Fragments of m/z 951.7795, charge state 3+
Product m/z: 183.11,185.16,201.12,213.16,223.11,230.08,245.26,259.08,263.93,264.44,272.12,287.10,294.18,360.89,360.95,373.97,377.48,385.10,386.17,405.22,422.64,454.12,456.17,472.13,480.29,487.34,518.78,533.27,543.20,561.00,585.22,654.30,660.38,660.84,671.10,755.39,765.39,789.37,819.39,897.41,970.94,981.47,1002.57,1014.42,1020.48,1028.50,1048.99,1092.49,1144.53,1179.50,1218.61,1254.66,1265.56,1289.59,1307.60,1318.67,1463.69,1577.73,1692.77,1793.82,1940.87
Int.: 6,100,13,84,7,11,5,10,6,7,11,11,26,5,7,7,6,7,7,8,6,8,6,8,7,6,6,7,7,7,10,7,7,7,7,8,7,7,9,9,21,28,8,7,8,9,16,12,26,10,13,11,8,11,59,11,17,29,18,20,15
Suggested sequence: LVLSDNDGVFTDNGVYYSERGEEFK, 0.99
Monoisotopic mass: 2852.3141 Da
Mass error: +0.9 ppm
Bonds covered: 13 of 24
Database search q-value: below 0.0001
Protein: 3-deoxy-D-manno-octulosonate 8-phosphate phosphatase KdsC (CT0824, Q8KE66)
Taxon: Chlorobaculum tepidum
Measured neutral mass: 2852.317 Da
What each peak is: 294.18 y(2)+; 765.39 y(6)+; 981.47 y(8)+; 1144.53 y(9)+; 1307.60 y(10)+; 654.30 y(10)++; 1463.69 y(12)+; 1577.73 y(13)+; 789.37 y(13)++; 1692.77 y(14)+; 1793.82 y(15)+; 897.41 y(15)++; 1940.87 y(16)+; 970.94 y(16)++; 1020.48 y(17)++; 1048.99 y(18)++; 213.16 b(2)+; 405.22 y(3)-H2O+; 1289.59 y(10)-H2O+; 185.16 a(2)+; 183.11 internal-LS-H2O; 201.12 internal-LS; 230.08 internal-DN; 272.12 internal-DGV; 287.10 internal-NDG; 386.17 internal-NDGV

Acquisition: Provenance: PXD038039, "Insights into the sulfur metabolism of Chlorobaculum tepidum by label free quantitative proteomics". The analysed material came from Chlorobaculum tepidum TLS. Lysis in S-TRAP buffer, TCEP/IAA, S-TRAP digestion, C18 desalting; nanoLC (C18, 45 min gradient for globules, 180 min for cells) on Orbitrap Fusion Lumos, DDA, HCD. The sample: material: whole cell lysate; time: 20 hours post incubation. Cleaved with trypsin. Which fragmentation method? HCD.